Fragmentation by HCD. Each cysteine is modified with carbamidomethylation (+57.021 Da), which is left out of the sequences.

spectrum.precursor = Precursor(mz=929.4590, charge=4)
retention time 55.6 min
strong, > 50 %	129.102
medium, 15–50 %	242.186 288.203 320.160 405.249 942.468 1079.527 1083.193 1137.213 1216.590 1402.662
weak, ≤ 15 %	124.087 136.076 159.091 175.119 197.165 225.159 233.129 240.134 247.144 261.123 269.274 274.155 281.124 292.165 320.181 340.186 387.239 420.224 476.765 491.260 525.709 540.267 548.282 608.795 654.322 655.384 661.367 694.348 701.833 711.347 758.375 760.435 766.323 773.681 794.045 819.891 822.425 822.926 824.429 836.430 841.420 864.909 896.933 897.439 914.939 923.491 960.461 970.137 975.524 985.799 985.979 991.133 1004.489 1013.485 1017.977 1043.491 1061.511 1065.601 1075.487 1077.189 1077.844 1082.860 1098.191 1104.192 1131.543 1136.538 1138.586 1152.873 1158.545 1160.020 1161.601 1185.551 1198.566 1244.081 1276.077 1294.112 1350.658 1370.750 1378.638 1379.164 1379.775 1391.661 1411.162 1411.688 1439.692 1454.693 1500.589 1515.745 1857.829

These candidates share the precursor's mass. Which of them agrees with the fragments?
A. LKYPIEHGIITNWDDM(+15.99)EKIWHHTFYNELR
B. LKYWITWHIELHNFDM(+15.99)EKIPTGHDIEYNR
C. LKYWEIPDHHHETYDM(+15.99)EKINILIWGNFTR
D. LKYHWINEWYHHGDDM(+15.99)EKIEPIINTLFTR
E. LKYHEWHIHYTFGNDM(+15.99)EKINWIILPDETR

Answer: A
Matched b and y fragment ions: 24 for A, 10 for B, 8 for C, 7 for D and 5 for E.

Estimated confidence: 99%
Peak annotations: {"175.119": "y1+ +R", "288.203": "y2+ +L", "694.348": "y5+ +YNE", "841.420": "y6+ +F", "942.468": "y7+ +T", "1079.527": "y8+ +H", "540.267": "y8++", "1216.590": "y9+ +H", "608.795": "y9++", "1402.662": "y10+ +W", "701.833": "y10++", "1515.745": "y11+ +I", "758.375": "y11++", "822.425": "y12++ +K", "960.461": "y14++ +M(+15.99)E", "1017.977": "y15++ +D", "1075.487": "y16++ +D", "1276.077": "y19++ +TNW", "991.133": "y23+++", "1104.192": "y26+++ +PIE", "1158.545": "y27+++ +Y", "242.186": "b2+ +LK", "405.249": "b3+ +Y", "1379.775": "b12+", "1061.511": "y8-H2O+", "1198.566": "y9-H2O+", "985.979": "y15-CH4SO++", "1043.491": "y16-CH4SO++", "1160.020": "y17-NH3++", "1244.081": "y19-CH4SO++", "225.159": "b2-NH3+", "387.239": "b3-H2O+", "233.129": "internal YP-CO", "261.123": "internal YP", "292.165": "internal KY", "340.186": "internal PIE", "136.076": "imm. Y", "159.091": "imm. W", "822.926": "y12++ M+1"}